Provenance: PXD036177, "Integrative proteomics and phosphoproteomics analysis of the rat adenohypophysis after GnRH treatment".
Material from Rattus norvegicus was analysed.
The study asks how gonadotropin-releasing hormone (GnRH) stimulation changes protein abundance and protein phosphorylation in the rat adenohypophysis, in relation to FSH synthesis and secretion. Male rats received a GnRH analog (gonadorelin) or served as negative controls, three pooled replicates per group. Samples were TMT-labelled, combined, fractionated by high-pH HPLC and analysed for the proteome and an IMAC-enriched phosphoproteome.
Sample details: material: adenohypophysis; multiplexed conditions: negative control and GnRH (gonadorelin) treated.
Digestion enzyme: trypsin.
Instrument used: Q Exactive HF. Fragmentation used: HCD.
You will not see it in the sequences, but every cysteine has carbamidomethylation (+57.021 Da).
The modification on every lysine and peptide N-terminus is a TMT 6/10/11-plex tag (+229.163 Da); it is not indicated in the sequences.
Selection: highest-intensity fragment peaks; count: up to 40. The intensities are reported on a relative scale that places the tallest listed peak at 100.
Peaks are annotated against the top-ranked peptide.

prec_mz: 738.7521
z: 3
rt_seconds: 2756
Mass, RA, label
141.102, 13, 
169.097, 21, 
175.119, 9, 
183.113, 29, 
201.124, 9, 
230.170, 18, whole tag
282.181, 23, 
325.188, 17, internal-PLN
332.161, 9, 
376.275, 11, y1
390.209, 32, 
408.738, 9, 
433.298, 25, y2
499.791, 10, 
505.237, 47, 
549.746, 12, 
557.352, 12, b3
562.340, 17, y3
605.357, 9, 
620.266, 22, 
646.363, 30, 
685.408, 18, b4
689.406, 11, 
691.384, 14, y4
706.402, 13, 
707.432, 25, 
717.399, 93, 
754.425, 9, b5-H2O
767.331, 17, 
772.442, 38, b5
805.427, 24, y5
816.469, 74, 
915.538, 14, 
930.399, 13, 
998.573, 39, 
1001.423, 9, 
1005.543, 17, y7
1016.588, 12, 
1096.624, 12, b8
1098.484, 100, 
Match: EVVQSPLNISLNEEGK [0.99]
Formula: C91[13C]8H166N22[15N]2O32; Calculated monoisotopic mass: 2213.2309 Da; Error: +1.6 ppm; Cleavages seen: 10 of 15; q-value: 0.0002; Source protein: Nucleoprotein TPR (Tpr, F1MA98); Protein positions: 1176-1191; Taxon: Rattus norvegicus; Neutral mass: 2213.234 Da; Stretches of unproven order: E1-V3, P6-N8, S10-L11